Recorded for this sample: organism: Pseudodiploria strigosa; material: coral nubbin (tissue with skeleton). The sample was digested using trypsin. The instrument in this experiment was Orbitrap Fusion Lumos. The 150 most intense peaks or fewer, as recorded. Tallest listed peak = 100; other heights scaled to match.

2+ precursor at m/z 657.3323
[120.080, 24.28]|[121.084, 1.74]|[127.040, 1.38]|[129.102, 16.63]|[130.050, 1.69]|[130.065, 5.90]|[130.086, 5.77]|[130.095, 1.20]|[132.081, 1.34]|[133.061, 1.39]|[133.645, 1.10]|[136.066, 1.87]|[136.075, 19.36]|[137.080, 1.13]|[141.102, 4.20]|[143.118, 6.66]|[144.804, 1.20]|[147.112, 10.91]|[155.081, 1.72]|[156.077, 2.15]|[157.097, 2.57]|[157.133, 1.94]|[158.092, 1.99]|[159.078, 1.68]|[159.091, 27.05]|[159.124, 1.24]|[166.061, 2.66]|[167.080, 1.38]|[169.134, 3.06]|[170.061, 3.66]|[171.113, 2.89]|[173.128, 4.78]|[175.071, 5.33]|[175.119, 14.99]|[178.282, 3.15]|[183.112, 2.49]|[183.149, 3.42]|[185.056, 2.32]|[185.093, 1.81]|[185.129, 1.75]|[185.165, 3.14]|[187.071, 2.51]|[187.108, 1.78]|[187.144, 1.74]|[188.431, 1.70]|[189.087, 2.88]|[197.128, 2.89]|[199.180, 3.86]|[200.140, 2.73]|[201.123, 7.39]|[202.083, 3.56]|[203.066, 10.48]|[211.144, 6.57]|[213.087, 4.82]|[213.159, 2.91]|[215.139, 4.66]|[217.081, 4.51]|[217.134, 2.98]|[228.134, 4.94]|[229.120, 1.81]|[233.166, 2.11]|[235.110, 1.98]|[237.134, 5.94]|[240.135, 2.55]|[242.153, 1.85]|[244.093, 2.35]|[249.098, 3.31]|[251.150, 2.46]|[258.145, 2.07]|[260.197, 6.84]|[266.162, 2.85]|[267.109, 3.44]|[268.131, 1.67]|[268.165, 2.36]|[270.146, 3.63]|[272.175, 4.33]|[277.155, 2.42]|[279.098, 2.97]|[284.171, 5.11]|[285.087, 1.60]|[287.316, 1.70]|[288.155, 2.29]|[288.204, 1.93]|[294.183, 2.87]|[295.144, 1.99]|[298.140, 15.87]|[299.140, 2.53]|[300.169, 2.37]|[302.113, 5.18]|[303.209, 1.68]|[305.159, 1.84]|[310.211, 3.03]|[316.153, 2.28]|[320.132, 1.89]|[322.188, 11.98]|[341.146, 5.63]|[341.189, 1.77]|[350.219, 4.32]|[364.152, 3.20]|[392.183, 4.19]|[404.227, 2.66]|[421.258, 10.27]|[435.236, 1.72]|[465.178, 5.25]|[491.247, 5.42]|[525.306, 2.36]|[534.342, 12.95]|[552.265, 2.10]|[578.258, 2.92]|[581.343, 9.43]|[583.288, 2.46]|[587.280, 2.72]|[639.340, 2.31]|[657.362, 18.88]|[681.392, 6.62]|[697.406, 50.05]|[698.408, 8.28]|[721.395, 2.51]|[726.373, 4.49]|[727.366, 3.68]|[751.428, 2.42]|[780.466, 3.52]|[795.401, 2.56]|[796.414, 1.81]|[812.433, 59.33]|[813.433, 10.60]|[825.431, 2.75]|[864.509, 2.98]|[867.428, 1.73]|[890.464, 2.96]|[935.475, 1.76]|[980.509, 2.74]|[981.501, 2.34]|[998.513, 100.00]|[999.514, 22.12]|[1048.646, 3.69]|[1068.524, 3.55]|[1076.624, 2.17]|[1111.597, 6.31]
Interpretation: DSIWDYLVFR (very high)
Calculated mass: 1312.6452 Da
Precursor mass error: +3.7 ppm
Share of listed intensity explained: 59%
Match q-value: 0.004
Termini: one end was not made by the enzyme
Order not shown by the fragments: D1-S2
Ion assignments: 998.513 -> y7 | 812.433 -> y6 | 697.406 -> y5 | 159.091 -> immonium W | 120.080 -> immonium F | 999.514 -> y7+i | 136.075 -> immonium Y | 298.140 -> b3-18 | 175.119 -> y1 | 534.342 -> y4 | 322.188 -> y2 | 813.433 -> y6+i | 203.066 -> b2 | 421.258 -> y3 | 698.408 -> y5+i | 201.123 -> SI internal | 1111.597 -> y8 | 491.247 -> y7-17^2 | 175.071 -> a2 | 465.178 -> WDY internal | 302.113 -> WD internal | 173.128 -> SI-28 internal | 392.183 -> DYL internal | 185.165 -> LV-28 internal | 279.098 -> DY internal | 213.159 -> LV internal | 980.509 -> y7-18 | 404.227 -> y3-17 | 795.401 -> y6-17 | 299.140 -> b3-18+i | 183.112 -> SI-18 internal | 277.155 -> YL internal | 185.056 -> b2-18 | 288.155 -> a3 | 316.153 -> b3 | 158.092 -> y1-17 | 305.159 -> y2-17 | 121.084 -> immonium F+i | 137.080 -> immonium Y+i